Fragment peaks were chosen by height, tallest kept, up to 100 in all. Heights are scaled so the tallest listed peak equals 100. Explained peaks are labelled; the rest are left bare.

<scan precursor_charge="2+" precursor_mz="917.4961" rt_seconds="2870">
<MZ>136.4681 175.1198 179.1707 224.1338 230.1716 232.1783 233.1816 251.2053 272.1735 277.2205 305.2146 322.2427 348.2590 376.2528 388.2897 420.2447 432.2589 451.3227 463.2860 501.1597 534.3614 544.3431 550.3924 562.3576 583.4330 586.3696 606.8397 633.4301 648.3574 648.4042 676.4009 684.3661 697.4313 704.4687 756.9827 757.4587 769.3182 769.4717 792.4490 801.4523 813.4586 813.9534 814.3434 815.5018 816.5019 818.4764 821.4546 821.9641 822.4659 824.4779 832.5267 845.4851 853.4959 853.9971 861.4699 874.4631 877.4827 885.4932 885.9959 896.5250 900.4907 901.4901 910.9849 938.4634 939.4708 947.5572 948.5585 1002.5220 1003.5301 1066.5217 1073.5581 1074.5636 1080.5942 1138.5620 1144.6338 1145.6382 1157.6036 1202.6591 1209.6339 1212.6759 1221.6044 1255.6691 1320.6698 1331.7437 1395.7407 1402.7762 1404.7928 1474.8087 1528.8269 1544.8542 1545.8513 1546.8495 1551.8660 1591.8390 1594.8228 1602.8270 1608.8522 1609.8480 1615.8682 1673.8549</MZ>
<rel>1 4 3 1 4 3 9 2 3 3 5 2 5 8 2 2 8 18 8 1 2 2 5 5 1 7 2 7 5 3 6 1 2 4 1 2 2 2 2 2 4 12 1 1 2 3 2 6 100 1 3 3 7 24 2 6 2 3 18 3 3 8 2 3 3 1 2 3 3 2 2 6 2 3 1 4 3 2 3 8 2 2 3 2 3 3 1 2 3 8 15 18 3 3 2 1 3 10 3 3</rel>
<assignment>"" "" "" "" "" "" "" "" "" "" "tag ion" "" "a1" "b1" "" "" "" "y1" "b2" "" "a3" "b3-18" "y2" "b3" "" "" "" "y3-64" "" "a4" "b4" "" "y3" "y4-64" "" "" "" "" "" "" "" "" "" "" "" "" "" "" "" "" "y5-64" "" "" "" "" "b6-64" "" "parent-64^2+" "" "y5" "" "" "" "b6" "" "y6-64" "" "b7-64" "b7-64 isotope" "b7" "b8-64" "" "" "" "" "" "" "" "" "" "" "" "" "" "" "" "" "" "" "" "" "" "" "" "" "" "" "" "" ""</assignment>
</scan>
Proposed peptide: [TMTpro]-ASVNM[Oxidation]DQAM[Oxidation]VK[TMTpro], probability 0.90
Molecular formula: C64[13C]14H134N16[15N]4O25S2
Explained intensity: 21%
Bonds covered: 9 of 10
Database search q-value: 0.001
Protein's organism: Mus musculus
Measured neutral mass: 1832.978 Da

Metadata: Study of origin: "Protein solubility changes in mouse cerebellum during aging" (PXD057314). Sample source (organism): Mus musculus. The study examines how protein solubility in mouse cerebellum changes with age, profiling soluble and insoluble (insolubilome) tissue fractions. Samples were pooled in one 18-plex TMT set, and each run is one basic pH reverse phase fraction of that pooled mix. Sample details: run type: fraction series; material: cerebellum; fraction: 64. The digesting enzyme was trypsin. Precursors were fragmented using HCD; instrument: Orbitrap Exploris 480.